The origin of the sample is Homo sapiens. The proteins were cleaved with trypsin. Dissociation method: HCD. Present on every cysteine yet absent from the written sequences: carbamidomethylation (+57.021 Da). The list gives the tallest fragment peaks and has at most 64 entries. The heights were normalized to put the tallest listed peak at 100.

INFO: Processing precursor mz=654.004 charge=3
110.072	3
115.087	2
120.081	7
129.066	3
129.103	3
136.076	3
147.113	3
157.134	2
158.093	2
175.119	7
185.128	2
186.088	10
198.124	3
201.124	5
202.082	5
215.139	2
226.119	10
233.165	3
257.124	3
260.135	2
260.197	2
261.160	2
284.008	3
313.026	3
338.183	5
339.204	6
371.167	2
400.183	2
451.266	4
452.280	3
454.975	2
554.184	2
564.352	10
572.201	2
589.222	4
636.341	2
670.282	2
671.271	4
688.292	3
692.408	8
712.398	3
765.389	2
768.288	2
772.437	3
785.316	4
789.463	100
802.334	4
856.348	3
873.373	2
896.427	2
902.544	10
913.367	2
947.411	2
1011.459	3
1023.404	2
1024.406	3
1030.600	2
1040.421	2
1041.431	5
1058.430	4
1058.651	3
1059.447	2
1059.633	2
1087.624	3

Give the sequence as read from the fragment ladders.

From precursor m/z 654.004 and charge 3+, the neutral mass comes to 1958.990 Da.

y series (read from the C-terminus; start 19.018, water plus a proton):
y1 175.119: +156.101 = R
y2 338.183: +163.064 = Y
y3 451.266: +113.083 = L/I
y4 564.352: +113.086 = L/I
y5 692.408: +128.056 = Q
y6 789.463: +97.055 = P
y7 902.544: +113.081 = L/I
y8 1030.600: +128.056 = Q
y9 1087.624: +57.024 = G
Last y ion to MH+: 872.37 = a gap, left open

Starting from a proton (1.007), the b series reads from the N-terminus:
b2 202.082: +201.075 = a mass that would fit N + S
b? 589.222: +387.140 = a gap, left open
b? 688.292: +99.070 = V
b? 802.334: +114.042 = N
b? 873.373: +71.039 = A

The steps fix [gap 201.075][gap 387.140]VNAGQLPQLLYR, where a mass stands for residues that they leave open. Mass does not tell L from I, so L stands for either.

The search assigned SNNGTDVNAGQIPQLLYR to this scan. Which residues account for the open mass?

The gap of 201.075 is SN, calculated 201.075.
The gap of 387.140 is NGTD, calculated 387.139.
Peptide mass: 1958.981 Da (calculated).

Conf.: firm
Annotation: 789.463 y6+ | 226.119 internal-PQ | 564.352 y4+ | 186.088 internal-NA | 902.544 y7+ | 692.408 y5+ | 175.119 y1+ | 339.204 internal-QIP | 338.183 y2+ | 202.082 b2+ | 1041.431 b11-NH3+ | 671.271 b7-NH3+ | 451.266 y3+ | 802.334 b8+ | 785.316 b8-NH3+ | 589.222 b6+ | 257.124 internal-AGQ | 1087.624 y9+ | 129.066 internal-AG | 136.076 immonium Y | 856.348 b9-NH3+ | 198.124 internal-PQ-CO | 772.437 y6-NH3+ | 688.292 b7+ | 371.167 internal-NAGQ | 873.373 b9+ | 572.201 b6-NH3+ | 1030.600 y8+ | 400.183 internal-DVNA | 670.282 b7-H2O+ | 158.093 y1-NH3+ | 913.367 b10-NH3+